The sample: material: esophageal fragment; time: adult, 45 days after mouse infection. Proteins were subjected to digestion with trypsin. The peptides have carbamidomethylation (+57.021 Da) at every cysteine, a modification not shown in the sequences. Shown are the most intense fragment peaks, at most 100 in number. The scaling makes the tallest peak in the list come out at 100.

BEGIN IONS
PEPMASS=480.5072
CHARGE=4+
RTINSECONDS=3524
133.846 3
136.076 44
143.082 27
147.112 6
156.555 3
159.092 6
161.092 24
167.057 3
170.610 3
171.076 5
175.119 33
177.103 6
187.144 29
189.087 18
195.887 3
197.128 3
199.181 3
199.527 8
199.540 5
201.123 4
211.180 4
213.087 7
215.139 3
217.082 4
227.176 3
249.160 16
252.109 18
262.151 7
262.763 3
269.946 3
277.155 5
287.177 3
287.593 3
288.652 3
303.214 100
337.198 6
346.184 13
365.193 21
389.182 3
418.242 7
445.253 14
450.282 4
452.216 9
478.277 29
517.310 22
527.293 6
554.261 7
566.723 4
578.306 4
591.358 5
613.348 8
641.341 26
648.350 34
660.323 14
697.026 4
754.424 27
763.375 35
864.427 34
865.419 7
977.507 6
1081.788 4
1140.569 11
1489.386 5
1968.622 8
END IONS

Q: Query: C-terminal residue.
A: Arginine [R].

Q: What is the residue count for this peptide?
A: A total of 17 residues.

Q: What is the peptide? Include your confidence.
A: STIGGHLLYLTDMVDKR, 99%

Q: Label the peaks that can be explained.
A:
136.08 → imm Y
161.09 → a2
171.08 → b2-18
175.12 → y1
187.14 → TI-28 internal
189.09 → b2
197.13 → TI-18 internal
199.18 → LL-28 internal
215.14 → TI internal
217.08 → TD internal
227.18 → LL internal
249.16 → LY-28 internal
252.11 → GGH internal
277.16 → LY internal
303.21 → y2
365.19 → IGGH internal
418.24 → y3
517.31 → y4
648.35 → y5
763.38 → y6
864.43 → y7
977.51 → y8
1140.57 → y9

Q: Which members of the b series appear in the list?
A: b2.

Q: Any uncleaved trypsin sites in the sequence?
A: The peptide has 1, after K16.